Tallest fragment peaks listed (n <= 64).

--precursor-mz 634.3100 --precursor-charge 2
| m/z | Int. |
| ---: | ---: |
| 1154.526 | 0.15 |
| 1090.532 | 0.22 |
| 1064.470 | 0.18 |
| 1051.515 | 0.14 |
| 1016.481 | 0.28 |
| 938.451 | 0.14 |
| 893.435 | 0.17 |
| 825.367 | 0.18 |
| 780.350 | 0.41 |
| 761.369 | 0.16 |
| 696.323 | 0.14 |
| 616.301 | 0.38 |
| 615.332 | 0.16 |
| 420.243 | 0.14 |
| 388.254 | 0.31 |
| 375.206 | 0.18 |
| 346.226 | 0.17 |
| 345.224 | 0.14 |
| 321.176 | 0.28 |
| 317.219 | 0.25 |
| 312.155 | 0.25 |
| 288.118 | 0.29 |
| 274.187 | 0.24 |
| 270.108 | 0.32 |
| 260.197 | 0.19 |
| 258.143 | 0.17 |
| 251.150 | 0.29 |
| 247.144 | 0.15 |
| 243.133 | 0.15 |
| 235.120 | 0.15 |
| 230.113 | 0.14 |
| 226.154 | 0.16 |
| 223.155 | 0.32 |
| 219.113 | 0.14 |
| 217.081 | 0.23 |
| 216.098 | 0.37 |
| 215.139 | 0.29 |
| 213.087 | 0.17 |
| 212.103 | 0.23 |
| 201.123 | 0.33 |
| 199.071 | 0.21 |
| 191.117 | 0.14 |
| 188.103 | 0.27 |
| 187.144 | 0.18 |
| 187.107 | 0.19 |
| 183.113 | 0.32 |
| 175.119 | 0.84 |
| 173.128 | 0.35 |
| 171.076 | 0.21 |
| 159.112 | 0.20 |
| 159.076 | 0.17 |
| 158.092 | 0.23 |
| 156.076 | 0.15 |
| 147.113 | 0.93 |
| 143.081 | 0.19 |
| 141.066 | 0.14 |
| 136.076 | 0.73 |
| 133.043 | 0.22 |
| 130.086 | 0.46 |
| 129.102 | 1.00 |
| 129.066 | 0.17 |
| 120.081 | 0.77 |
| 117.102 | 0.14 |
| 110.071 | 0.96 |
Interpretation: ISELEM[Oxidation]EVSSK (99%)
Modified residues: oxidation on M6; Calculated monoisotopic mass: 1266.6013 Da; Bond coverage: 8 of 10; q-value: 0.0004; Neutral mass: 1266.605 Da
Interpreted peaks:
| m/z | ion |
|---|---|
| 129.102 | y1-H2O |
| 130.086 | y1-NH3 |
| 147.113 | y1 |
| 173.128 | a2 |
| 183.113 | b2-H2O |
| 201.123 | b2 |
| 312.155 | b3-H2O |
| 321.176 | y3 |
| 420.243 | y4 |
| 696.323 | y6 |
| 761.369 | y7-CH4SO |
| 825.367 | y7 |
| 938.451 | y8 |
| 1090.532 | y10-CH4SO |
| 1154.526 | y10 |

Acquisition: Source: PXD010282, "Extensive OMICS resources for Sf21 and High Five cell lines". Species in the dataset: Spodoptera frugiperda and Trichoplusia ni. The sample: strain: Sf21; material: cells; extract: tryptic peptides, high pH reversed-phase prefractionated; method: MaxQuant Andromeda peak list, HCD FTMS. Digestion: trypsin. These are deconvoluted peaks, so an ion of higher charge, the precursor included, can appear at its 1+ m/z.